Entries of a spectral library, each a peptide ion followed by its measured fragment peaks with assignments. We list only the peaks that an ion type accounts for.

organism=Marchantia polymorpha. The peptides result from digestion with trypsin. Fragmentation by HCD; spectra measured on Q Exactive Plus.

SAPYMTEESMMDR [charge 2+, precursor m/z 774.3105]
```text
- 998.39:1000 = y8
- 695.28:935 = y11++
- 1129.43:839 = y9
- 175.12:599 = y1
- 1292.49:487 = y10
- 897.34:433 = y7
- 136.08:339 = imm Y
- 768.30:303 = y6
- 391.20:195 = a4
- 1389.53:184 = y11
- 131.08:181 = a2
- 104.05:168 = imm M
- 392.16:166 = internal-PYM
- 686.27:165 = y11-H2O++
- 639.26:153 = y5
- 256.13:146 = b3
- 159.08:135 = b2
- 1111.42:106 = y9-H2O
- 419.19:84 = b4
- 228.13:81 = a3
- 421.19:78 = y3
- 552.22:76 = y4
```
Probability: 0.99

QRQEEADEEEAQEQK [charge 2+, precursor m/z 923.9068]
```text
- 915.39:1000 = prec-NH3++
- 914.90:464 = prec-H2O++
- 603.31:95 = y5
- 275.17:88 = y2
- 258.14:83 = y2-NH3
- 1572.63:82 = b13
- 857.37:78 = b7
- 1244.49:76 = b10
- 129.10:75 = y1-H2O
- 386.21:67 = y3-H2O
- 257.16:63 = y2-H2O
- 147.11:61 = y1
- 1315.54:59 = b11
- 732.36:58 = y6
- 404.21:54 = y3
- 1443.61:51 = b12
- 722.31:49 = b12++
- 990.44:48 = y8
- 986.41:45 = b8
- 532.28:40 = y4
- 101.07:39 = a1
- 258.11:38 = internal-QE
- 101.11:38 = imm K
```
Probability: 0.99

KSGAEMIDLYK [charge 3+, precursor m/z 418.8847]
```text
- 538.29:1000 = y4
- 136.08:981 = imm Y
- 104.05:763 = imm M
- 147.11:724 = y1
- 310.18:706 = y2
- 473.23:682 = b5
- 604.27:621 = b6
- 129.10:561 = y1-H2O
- 651.37:438 = y5
- 201.12:396 = internal-ID-CO
- 130.09:347 = y1-NH3
- 423.26:292 = y3
- 102.06:288 = imm E
- 229.12:246 = internal-ID
- 344.19:213 = b4
- 455.22:172 = b5-H2O
- 782.41:155 = y6
- 586.26:135 = b6-H2O
- 445.24:132 = a5
- 292.16:124 = y2-H2O
- 342.20:117 = internal-IDL
- 345.14:110 = internal-SGAE
- 199.11:78 = b2-NH3
- 392.18:77 = internal-DLY
- 216.10:74 = internal-SGA
- 145.06:59 = internal-SG
- 129.07:57 = internal-GA
```
Probability: 0.99